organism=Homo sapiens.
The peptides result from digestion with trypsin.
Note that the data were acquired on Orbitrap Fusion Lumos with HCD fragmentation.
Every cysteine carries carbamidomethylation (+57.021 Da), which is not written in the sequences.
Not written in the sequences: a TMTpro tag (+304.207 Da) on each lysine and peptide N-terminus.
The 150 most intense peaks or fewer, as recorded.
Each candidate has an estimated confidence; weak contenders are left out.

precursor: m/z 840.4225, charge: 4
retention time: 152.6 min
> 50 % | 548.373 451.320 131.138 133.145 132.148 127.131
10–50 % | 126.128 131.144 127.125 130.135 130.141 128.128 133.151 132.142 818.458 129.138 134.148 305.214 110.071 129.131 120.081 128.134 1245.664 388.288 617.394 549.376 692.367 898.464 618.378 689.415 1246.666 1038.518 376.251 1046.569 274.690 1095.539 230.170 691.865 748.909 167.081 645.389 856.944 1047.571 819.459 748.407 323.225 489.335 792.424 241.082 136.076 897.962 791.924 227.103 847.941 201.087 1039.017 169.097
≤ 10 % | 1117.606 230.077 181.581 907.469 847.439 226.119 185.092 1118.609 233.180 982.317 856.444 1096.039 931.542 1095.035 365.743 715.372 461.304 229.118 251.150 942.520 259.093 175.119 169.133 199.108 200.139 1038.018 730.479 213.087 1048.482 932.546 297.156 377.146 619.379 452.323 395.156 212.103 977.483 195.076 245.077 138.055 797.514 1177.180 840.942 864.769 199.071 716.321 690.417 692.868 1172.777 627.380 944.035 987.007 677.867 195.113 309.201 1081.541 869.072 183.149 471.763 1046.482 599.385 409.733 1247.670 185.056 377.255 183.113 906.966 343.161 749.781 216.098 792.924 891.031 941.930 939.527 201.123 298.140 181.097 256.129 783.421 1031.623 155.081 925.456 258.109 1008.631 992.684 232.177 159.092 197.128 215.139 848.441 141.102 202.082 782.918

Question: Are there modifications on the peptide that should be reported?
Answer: Yes (phosphorylation on S22).

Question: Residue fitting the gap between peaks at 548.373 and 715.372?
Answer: Subtraction gives 166.999, which matches the residue mass of serine (S) with phosphorylation (166.998).

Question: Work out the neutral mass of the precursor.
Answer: M = (m/z − 1.00728) × 4 = 3357.661 Da.

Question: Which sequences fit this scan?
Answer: ALEAELDAQHLSETFDNIDNLS(ph)PK - firm, 99%

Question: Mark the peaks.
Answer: imm(H) (110.071); imm(F) (120.081); reporter (126.128); reporter (127.125); reporter (127.131); reporter (128.128); reporter (128.134); reporter (129.131); reporter (129.138); reporter (130.135); reporter (130.141); reporter (131.138); reporter (131.144); reporter (132.142); reporter (132.148); reporter (133.145); reporter (133.151); reporter (134.148); internal-LS-H2O (183.113); internal-EA (201.087); internal-LS (201.123); internal-DN-CO (202.082); internal-LD (229.118); internal-DN (230.077); internal-HL (251.150); y2(2+) (274.690); whole tag (305.214); y3-H3PO4(2+) (309.201); internal-DNI (343.161); y4-H3PO4(2+) (365.743); b1 (376.251); internal-FDN (377.146); b1 M+1 (377.255); y1 (451.320); y1 M+1 (452.323); b2 (489.335); y2 (548.373); y2 M+1 (549.376); y3-H3PO4 (617.394); b3 (618.378); b3 M+1 (619.379); b4 (689.415); b4 M+1 (690.417); b10(2+) (691.865); b10(2+) M+1 (692.367); b10(2+) M+2 (692.868); y3 (715.372); y4-H3PO4 (730.479); b11(2+) (748.407); b11(2+) M+1 (748.909); b12-H2O(2+) (782.918); b12-H2O(2+) M+1 (783.421); b12(2+) (791.924); b12(2+) M+1 (792.424); b12(2+) M+2 (792.924); b5 (818.458); b5 M+1 (819.459); b13-H2O(2+) (847.439); b13-H2O(2+) M+1 (847.941); b13-H2O(2+) M+2 (848.441); b13(2+) (856.444); b13(2+) M+1 (856.944); b14-H2O(2+) (897.962); b14-H2O(2+) M+1 (898.464); b14(2+) (906.966); b14(2+) M+1 (907.469); b6 (931.542); b6 M+1 (932.546); b16(2+) (1038.018); b7 (1046.569); b7 M+1 (1047.571); b17(2+) (1095.035); b17(2+) M+1 (1095.539); b17(2+) M+2 (1096.039); b8 (1117.606); b8 M+1 (1118.609); b9 (1245.664); b9 M+1 (1246.666); b9 M+2 (1247.670)

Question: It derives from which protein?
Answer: Adenomatous polyposis coli protein (APC, P25054), residues 759 to 782.

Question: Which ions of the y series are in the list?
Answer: y1, y2 and y3.

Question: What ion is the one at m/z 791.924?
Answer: The peak at m/z 791.924 is b12(2+): the first 12 residues (ALEAELDAQHLS), charge 2+.

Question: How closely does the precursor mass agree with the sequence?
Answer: Computed m/z 840.4229, giving -0.5 ppm error.